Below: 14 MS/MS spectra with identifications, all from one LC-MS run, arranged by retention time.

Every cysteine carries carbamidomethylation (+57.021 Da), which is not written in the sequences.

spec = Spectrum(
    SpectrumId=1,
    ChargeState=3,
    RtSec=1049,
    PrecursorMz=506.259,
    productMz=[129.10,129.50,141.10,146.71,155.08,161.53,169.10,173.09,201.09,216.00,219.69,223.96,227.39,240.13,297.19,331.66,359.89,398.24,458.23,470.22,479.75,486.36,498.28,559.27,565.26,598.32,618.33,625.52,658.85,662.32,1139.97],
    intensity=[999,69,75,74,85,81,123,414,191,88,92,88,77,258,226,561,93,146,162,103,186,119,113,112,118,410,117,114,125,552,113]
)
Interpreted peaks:
y5 565.26
y6 +P 662.32
y6(2+) 331.66
y9(2+) +PAK 479.75
y12(2+) +EKT 658.85
b2 +AE 201.09
b4 +EK 458.23
b5 +T 559.27
y1-H2O 129.10
y6-CH4SO 598.32
a2 173.09
internal PAK 297.19
internal KTPA 398.24
Plausible peptides: {"AEEKTPAKPAEAM(ox)K": 0.90}
Monoisotopic mass: 1515.7603 Da
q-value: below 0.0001
Protein match: AsmA family protein (Fjoh_1716, A5FJ68)

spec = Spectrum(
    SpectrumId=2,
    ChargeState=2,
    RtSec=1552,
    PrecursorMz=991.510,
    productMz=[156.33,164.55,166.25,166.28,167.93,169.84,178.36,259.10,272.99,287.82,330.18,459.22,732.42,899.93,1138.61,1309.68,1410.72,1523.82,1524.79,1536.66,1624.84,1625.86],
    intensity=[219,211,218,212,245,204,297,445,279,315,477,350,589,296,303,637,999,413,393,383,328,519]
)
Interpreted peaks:
y6 732.42
y9 +YKD 1138.61
y11 +GN 1309.68
y12 +T 1410.72
y13 +I 1523.82
y14 +T 1624.84
b3 +GSN 259.10
b5 +VT 459.22
y14 M+1 1625.86
Plausible peptides: {"GSNVTITGNYKDTENKLK": 0.90}
Monoisotopic mass: 1981.0116 Da
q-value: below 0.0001
Protein match: LVIVD repeat protein (Fjoh_2960, A5FFN4)

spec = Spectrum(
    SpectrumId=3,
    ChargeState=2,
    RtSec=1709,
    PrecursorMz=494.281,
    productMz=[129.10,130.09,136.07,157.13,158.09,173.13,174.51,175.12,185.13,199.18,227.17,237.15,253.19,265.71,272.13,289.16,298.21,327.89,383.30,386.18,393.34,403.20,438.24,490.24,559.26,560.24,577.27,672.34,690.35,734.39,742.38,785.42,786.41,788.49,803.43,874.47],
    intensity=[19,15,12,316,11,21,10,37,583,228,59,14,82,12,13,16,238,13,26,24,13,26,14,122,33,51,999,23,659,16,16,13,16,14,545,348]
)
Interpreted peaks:
y1 +R 175.12
y2 +N 289.16
y3 +N 403.20
y4 +S 490.24
y5 +S 577.27
y6 +I 690.35
y7 +L 803.43
y8 +A 874.47
b2 +IA 185.13
b3 +L 298.21
y1-NH3 158.09
y2-NH3 272.13
y3-NH3 386.18
y5-H2O 559.26
y5-NH3 560.24
y6-H2O 672.34
y7-H2O 785.42
y7-NH3 786.41
a2 157.13
internal LI-CO 199.18
internal LI 227.17
Plausible peptides: {"IALISSNNR": 0.99}
Monoisotopic mass: 986.5509 Da
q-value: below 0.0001
Protein match: AMP-dependent synthetase and ligase (Fjoh_4728, A5FAN8)

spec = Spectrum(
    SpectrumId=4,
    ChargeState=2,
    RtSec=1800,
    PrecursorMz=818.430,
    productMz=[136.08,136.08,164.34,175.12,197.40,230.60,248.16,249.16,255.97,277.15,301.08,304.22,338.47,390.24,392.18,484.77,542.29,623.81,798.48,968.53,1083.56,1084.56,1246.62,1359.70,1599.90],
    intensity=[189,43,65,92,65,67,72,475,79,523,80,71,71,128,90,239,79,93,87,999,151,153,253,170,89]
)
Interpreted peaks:
y1 +R 175.12
y7 968.53
y7(2+) 484.77
y8 +D 1083.56
y8(2+) 542.29
y9 +Y 1246.62
y9(2+) 623.81
y10 +I 1359.70
b2 +YL 277.15
b3 +I 390.24
a2 249.16
internal IYD 392.18
imm(Y) 136.08
y8 M+1 1084.56
Plausible peptides: {"YLIYDPYKNYKR": 0.90}
Monoisotopic mass: 1634.8457 Da
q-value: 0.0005
Protein match: MetA-pathway of phenol degradation (Fjoh_2422, A5FH62)

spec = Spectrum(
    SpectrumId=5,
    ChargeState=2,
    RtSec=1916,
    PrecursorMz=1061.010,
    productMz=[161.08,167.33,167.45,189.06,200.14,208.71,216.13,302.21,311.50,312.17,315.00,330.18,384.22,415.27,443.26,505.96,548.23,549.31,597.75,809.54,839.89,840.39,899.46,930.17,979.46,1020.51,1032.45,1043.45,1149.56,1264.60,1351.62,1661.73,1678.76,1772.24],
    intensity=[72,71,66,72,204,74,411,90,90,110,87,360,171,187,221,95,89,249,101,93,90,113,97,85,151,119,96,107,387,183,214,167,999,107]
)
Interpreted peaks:
y4 549.31
y8 979.46
y10 +GL 1149.56
y11 +D 1264.60
y12 +S 1351.62
y15 +PTE 1678.76
y15(2+) 839.89
b2 +SK 216.13
b3 +N 330.18
b4 +I 443.26
y15-NH3 1661.73
b3-H2O 312.17
a4 415.27
y15(2+) M+1 840.39
Plausible peptides: {"SKNIPTESDGLSNNDFINR": 0.90}
Monoisotopic mass: 2120.0134 Da
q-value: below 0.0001
Protein match: AAA ATPase (Fjoh_4877, A5FA88)

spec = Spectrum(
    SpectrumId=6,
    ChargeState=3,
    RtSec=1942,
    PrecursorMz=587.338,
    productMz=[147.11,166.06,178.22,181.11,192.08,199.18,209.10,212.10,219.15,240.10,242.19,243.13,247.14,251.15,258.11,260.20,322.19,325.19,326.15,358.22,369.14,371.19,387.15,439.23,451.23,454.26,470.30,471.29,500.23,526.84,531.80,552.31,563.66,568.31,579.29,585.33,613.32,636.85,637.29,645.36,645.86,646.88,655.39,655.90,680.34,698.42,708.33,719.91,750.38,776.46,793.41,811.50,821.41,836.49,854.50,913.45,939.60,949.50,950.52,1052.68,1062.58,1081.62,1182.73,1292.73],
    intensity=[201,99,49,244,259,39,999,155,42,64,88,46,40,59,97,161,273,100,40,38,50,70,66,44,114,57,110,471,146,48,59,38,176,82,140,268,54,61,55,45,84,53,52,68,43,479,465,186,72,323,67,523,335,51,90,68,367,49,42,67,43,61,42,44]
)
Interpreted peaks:
y1 +K 147.11
y2 +L 260.20
y4 +PN 471.29
y5 +N 585.33
y6 +I 698.42
y7 +I 811.50
y8 +K 939.60
y8(2+) 470.30
y9 +I 1052.68
y9(2+) 526.84
y11(2+) +QE 655.39
y12(2+) +E 719.91
y13(2+) +I 776.46
y14(3+) +H 563.66
b2 +AH 209.10
b3 +I 322.19
b4 +E 451.23
b5 +Q 579.29
b6 +E 708.33
b7 +I 821.41
b8 +K 949.50
b9 +I 1062.58
b9(2+) 531.80
b11(2+) +IN 645.36
y2-H2O 242.19
y4-NH3 454.26
y5-NH3 568.31
y11-NH3(2+) 646.88
b11-NH3(2+) 636.85
a2 181.11
a6 680.34
a7 793.41
internal NP 212.10
internal EQ-H2O 240.10
internal IE 243.13
internal HI 251.15
internal EQ 258.11
internal INP 325.19
internal NPN 326.15
internal EQE-H2O 369.14
internal IEQ 371.19
internal EQE 387.15
internal INPN 439.23
internal IEQE 500.23
y11(2+) M+1 655.90
Plausible peptides: {"AHIEQEIKIINPNLK": 0.99}
Monoisotopic mass: 1758.9992 Da
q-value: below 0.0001
Protein match: Cytochrome c biogenesis protein, transmembrane region (Fjoh_2139, A5FHZ7)

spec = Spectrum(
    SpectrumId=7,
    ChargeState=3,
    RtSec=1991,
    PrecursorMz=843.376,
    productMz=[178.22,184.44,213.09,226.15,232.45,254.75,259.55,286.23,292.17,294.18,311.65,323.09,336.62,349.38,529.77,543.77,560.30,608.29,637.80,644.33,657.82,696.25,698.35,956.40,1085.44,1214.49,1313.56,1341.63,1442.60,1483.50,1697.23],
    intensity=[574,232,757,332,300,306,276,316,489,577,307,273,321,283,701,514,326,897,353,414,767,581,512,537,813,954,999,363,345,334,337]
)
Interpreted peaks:
y5 696.25
y7 +FI 956.40
y8 +E 1085.44
y9 +E 1214.49
y10 +V 1313.56
y11 +E 1442.60
b9(2+) 543.77
b10(2+) +E 608.29
b11(2+) +V 657.82
Plausible peptides: {"VTGRKDEYHEVEEFICNSCR": 0.90}
Monoisotopic mass: 2527.1220 Da
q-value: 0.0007
Protein match: NADH dehydrogenase subunit G (nuoG, A5FKK1)

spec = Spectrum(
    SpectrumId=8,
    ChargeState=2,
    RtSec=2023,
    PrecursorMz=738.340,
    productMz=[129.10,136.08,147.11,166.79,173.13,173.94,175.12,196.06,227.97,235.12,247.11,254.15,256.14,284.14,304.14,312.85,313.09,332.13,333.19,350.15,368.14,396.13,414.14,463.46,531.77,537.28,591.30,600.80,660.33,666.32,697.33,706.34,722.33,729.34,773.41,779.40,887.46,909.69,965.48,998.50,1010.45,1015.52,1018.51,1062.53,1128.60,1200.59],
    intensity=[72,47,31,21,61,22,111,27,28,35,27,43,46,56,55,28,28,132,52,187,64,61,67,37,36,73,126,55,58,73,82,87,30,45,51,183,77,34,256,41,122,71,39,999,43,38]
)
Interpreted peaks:
y1 +R 175.12
y4 +TFN 537.28
y5 +E 666.32
y6 +L 779.40
y7 +W 965.48
y8 +P 1062.53
y8(2+) 531.77
b3 +EM(ox)H 414.14
y9-H2O(2+) 591.30
b3-CH4SO 350.15
b3-H2O 396.13
precursor-CH4SO(2+) 706.34
precursor-H2O(2+) 729.34
internal HP 235.12
internal PW-CO 256.14
internal PW 284.14
Plausible peptides: {"EM(ox)HPWLETFNR": 0.99}
Monoisotopic mass: 1474.6663 Da
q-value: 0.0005
Protein match: Metallophosphoesterase (Fjoh_1623, A5FJG5)
Probably co-isolated: GTSTIQNIEQIDR [z=2] - y5 660.33, y6 773.41, y7 887.46, y8 1015.52, y9 1128.60

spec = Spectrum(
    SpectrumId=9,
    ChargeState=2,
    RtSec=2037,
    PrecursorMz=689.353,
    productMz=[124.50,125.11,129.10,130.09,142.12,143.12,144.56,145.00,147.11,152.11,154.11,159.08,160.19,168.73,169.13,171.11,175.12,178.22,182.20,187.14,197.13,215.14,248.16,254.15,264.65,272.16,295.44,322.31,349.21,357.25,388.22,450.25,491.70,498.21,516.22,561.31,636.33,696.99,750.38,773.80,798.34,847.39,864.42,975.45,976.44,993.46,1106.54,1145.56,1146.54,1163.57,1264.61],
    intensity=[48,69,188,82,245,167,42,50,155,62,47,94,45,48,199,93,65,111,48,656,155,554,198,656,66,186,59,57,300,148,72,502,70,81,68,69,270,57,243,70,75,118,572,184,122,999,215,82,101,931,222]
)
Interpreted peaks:
y1 +K 147.11
y2 +T 248.16
y3 +T 349.21
y4 +T 450.25
y5 +W 636.33
y6 +N 750.38
y7 +N 864.42
y8 +E 993.46
y9 +L 1106.54
y10 +G 1163.57
y11 +T 1264.61
b2 +LT 215.14
b3 +G 272.16
y1-H2O 129.10
y1-NH3 130.09
y7-NH3 847.39
y8-H2O 975.45
y8-NH3 976.44
y10-H2O 1145.56
y10-NH3 1146.54
b2-H2O 197.13
b3-H2O 254.15
a2 187.14
internal GL-CO 143.12
internal TG 159.08
internal GL 171.11
internal NNWT 516.22
Plausible peptides: {"LTGLENNWTTTK": 0.99}
Monoisotopic mass: 1376.6936 Da
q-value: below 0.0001
Protein match: histidine kinase (Fjoh_4193, A5FC73)

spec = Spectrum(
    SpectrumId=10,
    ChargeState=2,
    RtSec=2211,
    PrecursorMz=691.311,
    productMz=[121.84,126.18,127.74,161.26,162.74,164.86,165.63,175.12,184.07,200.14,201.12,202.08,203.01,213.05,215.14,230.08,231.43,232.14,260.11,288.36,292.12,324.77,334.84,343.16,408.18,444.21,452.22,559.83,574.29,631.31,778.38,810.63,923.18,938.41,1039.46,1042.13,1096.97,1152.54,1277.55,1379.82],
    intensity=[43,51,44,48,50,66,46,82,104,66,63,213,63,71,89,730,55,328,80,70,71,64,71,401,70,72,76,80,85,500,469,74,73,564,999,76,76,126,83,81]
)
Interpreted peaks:
y1 +R 175.12
y2 +G 232.14
y5 +LND 574.29
y6 +G 631.31
y7 +F 778.38
y8 +C 938.41
y9 +T 1039.46
y10 +I 1152.54
b2 +ND 230.08
b3 +I 343.16
b4 +T 444.21
b2-NH3 213.05
a2 202.08
internal IT 215.14
Plausible peptides: {"NDITCFGLNDGR": 0.99}
Monoisotopic mass: 1380.6092 Da
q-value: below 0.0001
Protein match: PKD domain containing protein (Fjoh_4750, A5FAL4)

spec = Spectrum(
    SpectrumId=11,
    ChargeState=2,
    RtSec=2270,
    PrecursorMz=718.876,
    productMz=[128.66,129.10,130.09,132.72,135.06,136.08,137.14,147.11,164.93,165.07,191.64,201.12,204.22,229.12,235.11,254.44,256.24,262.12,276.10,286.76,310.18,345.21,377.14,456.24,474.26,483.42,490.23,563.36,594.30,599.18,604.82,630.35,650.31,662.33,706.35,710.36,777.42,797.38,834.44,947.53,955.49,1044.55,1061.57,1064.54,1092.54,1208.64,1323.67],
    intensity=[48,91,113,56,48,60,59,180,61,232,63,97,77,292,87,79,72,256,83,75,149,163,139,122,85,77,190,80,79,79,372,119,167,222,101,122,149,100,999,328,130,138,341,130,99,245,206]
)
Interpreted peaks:
y1 +K 147.11
y3 +PT 345.21
y5 +RE 630.35
y6 +F 777.42
y7 +G 834.44
y8 +L 947.53
y9 +N 1061.57
y10 +F 1208.64
y10(2+) 604.82
y11 +D 1323.67
y11(2+) 662.33
b2 +ID 229.12
b4 +FN 490.23
b9 1092.54
y1-H2O 129.10
y1-NH3 130.09
y4-H2O 456.24
y9-NH3 1044.55
a2 201.12
a9 1064.54
precursor-NH3(2+) 710.36
internal FN 262.12
internal DFN 377.14
Plausible peptides: {"IDFNLGFREPTK": 0.99}
Monoisotopic mass: 1435.7460 Da
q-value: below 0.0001
Protein match: Probable potassium transport system protein Kup (kup, A5FAI5)

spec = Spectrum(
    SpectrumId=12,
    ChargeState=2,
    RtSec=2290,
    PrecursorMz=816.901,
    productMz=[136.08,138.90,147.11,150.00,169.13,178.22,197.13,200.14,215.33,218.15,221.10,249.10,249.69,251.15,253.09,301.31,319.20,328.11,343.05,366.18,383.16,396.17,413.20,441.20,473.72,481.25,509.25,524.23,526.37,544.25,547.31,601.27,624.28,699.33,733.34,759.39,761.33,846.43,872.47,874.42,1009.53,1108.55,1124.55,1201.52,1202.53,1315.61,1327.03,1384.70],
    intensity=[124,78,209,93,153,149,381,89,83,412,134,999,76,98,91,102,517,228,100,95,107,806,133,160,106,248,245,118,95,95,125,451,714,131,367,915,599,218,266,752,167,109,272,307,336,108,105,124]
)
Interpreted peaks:
y1 +K 147.11
y2 +A 218.15
y3 +T 319.20
y5 +DI 547.31
y7 +PD 759.39
y8 +L 872.47
y9 +H 1009.53
y10 +D 1124.55
y12 +FI 1384.70
b2 +(pyro)-QH 249.10
b3 +F 396.17
b4 +I 509.25
b5 +D 624.28
b6 +H 761.33
b7 +L 874.42
b10 +PDD 1201.52
b10(2+) 601.27
y2-H2O 200.14
b12-H2O(2+) 699.33
a2 221.10
a4 481.25
a6 733.34
a7 846.43
internal HL 251.15
internal DH 253.09
internal PDD 328.11
internal IDH 366.18
internal LPDD 441.20
b10 M+1 1202.53
Plausible peptides: {"(pyro)-QHFIDHLPDDITAK": 0.99}
Monoisotopic mass: 1631.7944 Da
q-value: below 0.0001
Protein match: Aminopeptidase N (Fjoh_1551, A5FJN6)

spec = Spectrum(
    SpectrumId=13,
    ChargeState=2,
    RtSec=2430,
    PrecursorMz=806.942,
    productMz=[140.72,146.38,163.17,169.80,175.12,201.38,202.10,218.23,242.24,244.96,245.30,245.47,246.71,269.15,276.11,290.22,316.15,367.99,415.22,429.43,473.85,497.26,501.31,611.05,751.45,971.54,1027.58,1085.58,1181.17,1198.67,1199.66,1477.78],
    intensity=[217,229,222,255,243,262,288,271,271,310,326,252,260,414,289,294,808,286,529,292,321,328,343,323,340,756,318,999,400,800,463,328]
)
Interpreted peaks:
y1 +R 175.12
y4 +NVL 501.31
y6 +IH 751.45
y8 +GY 971.54
y9 +N 1085.58
y10 +L 1198.67
b3 +SDI 316.15
b4 +V 415.22
Plausible peptides: {"SDIVLNGYIHNVLR": 0.99}
Monoisotopic mass: 1611.8733 Da
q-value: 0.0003
Protein match: AsmA family protein (Fjoh_3185, A5FF12)

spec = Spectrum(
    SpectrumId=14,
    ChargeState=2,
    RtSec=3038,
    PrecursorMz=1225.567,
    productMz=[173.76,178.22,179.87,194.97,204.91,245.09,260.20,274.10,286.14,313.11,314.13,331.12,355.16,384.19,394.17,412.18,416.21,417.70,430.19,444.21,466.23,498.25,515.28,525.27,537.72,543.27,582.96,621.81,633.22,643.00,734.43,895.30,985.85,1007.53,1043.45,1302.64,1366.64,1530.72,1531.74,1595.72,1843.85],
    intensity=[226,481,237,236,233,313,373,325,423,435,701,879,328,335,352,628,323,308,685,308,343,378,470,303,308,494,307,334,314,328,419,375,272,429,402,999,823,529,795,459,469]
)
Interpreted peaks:
y2 +LK 260.20
y6 734.43
y9 +ASD 1007.53
y12 +PM(ox)D 1366.64
b5 444.21
b6 +V 543.27
y12-CH4SO 1302.64
y17-CH4SO 1843.85
b6-H2O 525.27
a5 416.21
a6 515.28
Plausible peptides: {"IGSGEVPTDPMPM(ox)DASDMMVILK": 0.90}
Monoisotopic mass: 2449.1249 Da
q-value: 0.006
Protein match: Heavy metal efflux pump, CzcA family (Fjoh_4462, A5FBE9)

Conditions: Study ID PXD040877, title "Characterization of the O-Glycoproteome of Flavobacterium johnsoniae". The material is from Flavobacterium johnsoniae UW101. The sample: strain: UW101; extract: SDS-PAGE gel bands, trypsin digest. The proteins underwent trypsin digestion. Instrument for these spectra: Orbitrap Fusion Lumos.